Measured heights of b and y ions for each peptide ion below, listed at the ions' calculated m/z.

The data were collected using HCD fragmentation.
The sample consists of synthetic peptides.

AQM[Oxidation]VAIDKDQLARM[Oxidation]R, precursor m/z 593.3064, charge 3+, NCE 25
200.103, 500 <b2>; 347.138, 200 <b3>; 395.721, 200 <y6^2>; 517.282, 100 <y8^2>; 574.796, 100 <y9^2>
631.338, 200 <y10^2>; 666.856, 600 <y11^2>; 716.390, 500 <y12^2>; 789.908, 1000 <y13^2>

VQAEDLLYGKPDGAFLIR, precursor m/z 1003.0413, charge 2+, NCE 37
175.119, 220 <y1>; 228.134, 500 <b2>; 288.203, 50 <y2>; 299.171, 190 <b3>; 401.287, 40 <y3>
428.214, 50 <b4>; 543.241, 110 <b5>; 548.355, 40 <y4>; 618.840, 20 <y11^2>; 619.393, 20 <y5>
656.325, 70 <b6>; 676.414, 1000 <y6>; 769.409, 20 <b7>; 791.441, 40 <y7>; 888.494, 650 <y8>
1016.589, 100 <y9>; 1073.610, 500 <y10>; 1236.674, 470 <y11>; 1349.758, 200 <y12>; 1462.842, 70 <y13>
1577.869, 50 <y14>; 1706.911, 20 <y15>; 1777.948, 40 <y16>

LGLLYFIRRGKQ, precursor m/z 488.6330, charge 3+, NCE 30
147.076, 20 <y1>; 171.113, 60 <b2>; 284.197, 30 <b3>; 452.777, 20 <y7^2>; 534.309, 160 <y8^2>
590.851, 270 <y9^2>; 647.393, 260 <y10^2>; 659.411, 10 <b11^2>; 675.904, 1000 <y11^2>

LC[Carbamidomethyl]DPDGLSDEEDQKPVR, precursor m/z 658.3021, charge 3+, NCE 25
175.119, 20 <y1>; 274.122, 210 <b2>; 314.200, 20 <y5^2>; 371.240, 30 <y3>; 389.149, 220 <b3>
601.786, 20 <y10^2>; 627.394, 30 <y5>; 686.839, 80 <y12^2>; 744.352, 180 <y13^2>; 792.879, 1000 <y14^2>
850.392, 450 <y15^2>; 930.407, 100 <y16^2>; 1000.506, 10 <y8>; 1202.565, 10 <y10>

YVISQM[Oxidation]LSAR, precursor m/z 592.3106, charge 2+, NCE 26
175.119, 30 <y1>; 246.156, 40 <y2>; 263.139, 880 <b2>; 333.188, 100 <y3>; 361.187, 60 <y6^2>
376.223, 120 <b3>; 404.703, 80 <y7^2>; 446.272, 80 <y4>; 461.245, 490 <y8^2>; 463.255, 40 <b4>
510.779, 50 <y9^2>; 591.314, 10 <b5>; 593.308, 140 <y5>; 721.366, 190 <y6>; 738.349, 20 <b6>
808.398, 880 <y7>; 851.433, 10 <b7>; 921.482, 1000 <y8>; 1020.551, 40 <y9>

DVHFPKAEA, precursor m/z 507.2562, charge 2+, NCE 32
215.103, 50 <b2>; 219.098, 60 <y2>; 258.145, 10 <y5^2>; 290.135, 40 <y3>; 352.162, 850 <b3>
362.692, 30 <b6^2>; 398.211, 60 <b7^2>; 400.208, 1000 <y7^2>; 418.230, 120 <y4>; 449.743, 110 <y8^2>
462.732, 150 <b8^2>; 499.230, 370 <b4>; 515.282, 690 <y5>; 596.283, 40 <b5>; 662.351, 560 <y6>
724.378, 40 <b6>; 795.415, 50 <b7>; 799.410, 130 <y7>; 924.457, 20 <b8>

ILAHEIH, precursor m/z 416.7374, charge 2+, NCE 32
156.077, 930 <y1>; 227.175, 440 <b2>; 268.135, 940 <y4^2>; 269.161, 600 <y2>; 298.213, 20 <b3>
303.653, 700 <y5^2>; 360.195, 1000 <y6^2>; 398.203, 480 <y3>; 435.271, 70 <b4>; 535.262, 550 <y4>
564.314, 420 <b5>; 606.299, 850 <y5>; 677.398, 30 <b6>; 719.383, 320 <y6>

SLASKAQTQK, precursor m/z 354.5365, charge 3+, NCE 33
147.113, 410 <y1>; 201.123, 220 <b2>; 272.160, 10 <b3>; 275.171, 130 <y2>; 343.695, 160 <b7^2>
352.208, 260 <y6^2>; 376.219, 320 <y3>; 395.725, 330 <y7^2>; 431.243, 210 <y8^2>; 504.278, 160 <y4>
575.315, 1000 <y5>; 686.383, 50 <b7>; 703.410, 210 <y6>; 790.442, 110 <y7>

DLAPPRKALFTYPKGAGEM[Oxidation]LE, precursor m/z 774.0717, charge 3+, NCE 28
148.060, 550 <y1>; 229.118, 1000 <b2>; 261.145, 775 <y2>; 300.155, 325 <b3>; 397.208, 25 <b4>
408.180, 125 <y3>; 474.229, 50 <y9^2>; 722.303, 50 <y7>; 799.956, 75 <b14^2>; 863.986, 100 <b16^2>
892.496, 75 <b17^2>; 947.450, 375 <y9>; 957.018, 300 <b18^2>; 962.578, 75 <b9>; 1011.030, 200 <y18^2>
1030.535, 525 <b19^2>; 1046.548, 175 <y19^2>; 1087.077, 100 <b20^2>; 1373.758, 125 <b12>

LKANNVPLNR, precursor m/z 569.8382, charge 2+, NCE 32
175.119, 276 <y1>; 242.186, 237 <b2>; 289.162, 26 <y2>; 313.223, 105 <b3>; 427.266, 39 <b4>
499.299, 737 <y4>; 513.296, 447 <y9^2>; 541.309, 26 <b5>; 598.367, 132 <y5>; 640.378, 92 <b6>
712.410, 145 <y6>; 826.453, 303 <y7>; 897.490, 1000 <y8>

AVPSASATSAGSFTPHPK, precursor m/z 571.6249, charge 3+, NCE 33
147.113, 210 <y1>; 171.113, 320 <b2>; 239.642, 40 <y4^2>; 244.166, 720 <y2>; 363.700, 70 <y6^2>
381.224, 240 <y3>; 407.216, 30 <y7^2>; 435.727, 140 <y8^2>; 471.246, 40 <y9^2>; 478.277, 910 <y4>
514.762, 40 <y10^2>; 579.325, 460 <y5>; 679.839, 40 <y14^2>; 723.355, 90 <y15^2>; 726.393, 400 <y6>
771.881, 330 <y16^2>; 772.384, 280 <b9>; 813.425, 350 <y7>; 870.447, 1000 <y8>; 941.484, 310 <y9>
1028.516, 290 <y10>; 1129.564, 270 <y11>; 1200.601, 110 <y12>; 1287.633, 80 <y13>; 1358.670, 30 <y14>

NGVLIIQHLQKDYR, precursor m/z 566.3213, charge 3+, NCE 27
136.074, 10 <imm(Y)>; 172.072, 190 <b2>; 175.119, 20 <y1>; 271.140, 330 <b3>; 338.182, 290 <y2>
384.224, 50 <b4>; 453.209, 10 <y3>; 480.257, 50 <y7^2>; 544.286, 60 <y8^2>; 581.304, 10 <y4>
600.828, 300 <y9^2>; 657.370, 380 <y10^2>; 680.391, 20 <b12^2>; 709.363, 30 <y5>; 713.912, 1000 <y11^2>
763.446, 90 <y12^2>; 791.957, 70 <y13^2>; 822.447, 30 <y6>; 959.506, 40 <y7>; 1087.564, 20 <y8>

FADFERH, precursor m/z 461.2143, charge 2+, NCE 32
156.077, 220 <y1>; 219.113, 260 <b2>; 294.648, 110 <y4^2>; 312.178, 150 <y2>; 334.140, 120 <b3>
352.162, 130 <y5^2>; 387.680, 150 <y6^2>; 441.220, 160 <y3>; 588.289, 510 <y4>; 703.316, 1000 <y5>
766.352, 30 <b6>; 774.353, 750 <y6>

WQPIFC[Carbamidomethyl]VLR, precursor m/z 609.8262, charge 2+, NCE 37
175.119, 100 <y1>; 288.203, 30 <y2>; 315.145, 90 <b2>; 387.271, 30 <y3>; 452.757, 20 <y7^2>
547.302, 70 <y4>; 694.370, 240 <y5>; 807.455, 90 <y6>; 904.507, 1000 <y7>